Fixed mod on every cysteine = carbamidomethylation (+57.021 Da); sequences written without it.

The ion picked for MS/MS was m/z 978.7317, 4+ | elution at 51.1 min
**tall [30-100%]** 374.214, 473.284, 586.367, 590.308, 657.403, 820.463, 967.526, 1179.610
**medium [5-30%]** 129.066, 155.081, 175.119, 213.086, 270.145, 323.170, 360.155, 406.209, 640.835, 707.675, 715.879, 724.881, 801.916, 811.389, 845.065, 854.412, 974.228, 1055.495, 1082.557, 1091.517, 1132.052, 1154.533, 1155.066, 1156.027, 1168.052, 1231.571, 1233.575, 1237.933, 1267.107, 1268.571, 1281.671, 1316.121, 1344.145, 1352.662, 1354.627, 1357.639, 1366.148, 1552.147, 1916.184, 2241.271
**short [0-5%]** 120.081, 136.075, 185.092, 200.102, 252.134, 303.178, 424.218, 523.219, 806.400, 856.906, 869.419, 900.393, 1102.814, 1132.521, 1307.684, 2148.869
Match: (+42.01)-APSESPRPCSLPIRPCYGLEPGPATPDFYALVAQR
Confidence: 90%
Molecular formula: C174H267N47O52S2 | Calculated monoisotopic mass: 3910.9135 Da | Error: -4.0 ppm | Intensity explained: 65% | Precursor neutral mass: 3910.898 Da | Residues the ladder does not order: A1-E20, P21-G22
What each peak is:
Imm-F: 120.081
Imm-Y: 136.075
int. PG: 155.081
y1: 175.119
int. PS: 185.092
int. AQ: 200.102
int. PD: 213.086
int. PGP: 252.134
a3: 270.145
y2: 303.178
int. PGPA: 323.170
int. PDF: 360.155
y3: 374.214
int. PGPAT: 424.218
y4: 473.284
int. PDFY: 523.219
y5: 586.367
y10++: 590.308
y11++: 640.835
y6: 657.403
y13-H2O++: 715.879
y13++: 724.881
y15++: 801.916
y7: 820.463
b23+++: 854.412
y8: 967.526
parent-H2O++++: 974.228
y9: 1082.557
y10: 1179.610

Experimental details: Taxon: Homo sapiens. The experiment used HCD for fragmentation.